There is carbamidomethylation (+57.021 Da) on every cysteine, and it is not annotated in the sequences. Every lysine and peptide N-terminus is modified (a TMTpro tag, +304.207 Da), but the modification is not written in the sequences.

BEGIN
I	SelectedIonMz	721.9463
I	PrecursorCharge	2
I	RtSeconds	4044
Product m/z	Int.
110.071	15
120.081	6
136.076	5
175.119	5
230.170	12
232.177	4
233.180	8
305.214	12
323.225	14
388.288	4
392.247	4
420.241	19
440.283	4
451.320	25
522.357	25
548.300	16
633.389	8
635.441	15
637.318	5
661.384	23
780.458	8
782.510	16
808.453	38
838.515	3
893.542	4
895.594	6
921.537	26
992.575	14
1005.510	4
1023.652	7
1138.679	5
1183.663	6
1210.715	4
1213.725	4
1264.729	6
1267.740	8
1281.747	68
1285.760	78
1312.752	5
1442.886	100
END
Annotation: {"y(1)": 451.320, "y(2)": 522.357, "y(3)": 635.441, "y(4)": 782.510, "y(5)": 895.594, "y(6)": 1023.652, "b(1)": 420.241, "b(2)": 548.300, "b(3)": 661.384, "b(4)": 808.453, "b(5)": 921.537, "b(6)": 992.575, "a(1)": 392.247, "a(3)": 633.389, "a(4)": 780.458, "a(5)": 893.542, "parent": 1442.886, "F immonium": 120.081, "tag ion": 305.214}
Putative IDs:
#1 DQLFIAK, confident
Mods: only the fixed ones | Monoisotopic mass: 1441.8790 Da | Intensity explained: 58% | Bonds covered: 6 of 6 | Residues the ladder does not order: none

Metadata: Taxon: Rattus norvegicus. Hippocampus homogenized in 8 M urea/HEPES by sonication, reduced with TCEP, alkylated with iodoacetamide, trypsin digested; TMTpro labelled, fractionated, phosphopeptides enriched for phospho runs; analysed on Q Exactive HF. Sample conditions: material: hippocampus; time: aged (70 weeks old at start); tmt mix: ethanol gavage and water gavage rats; fraction: 10. The protease here was trypsin. Instrument for these spectra: Q Exactive HF.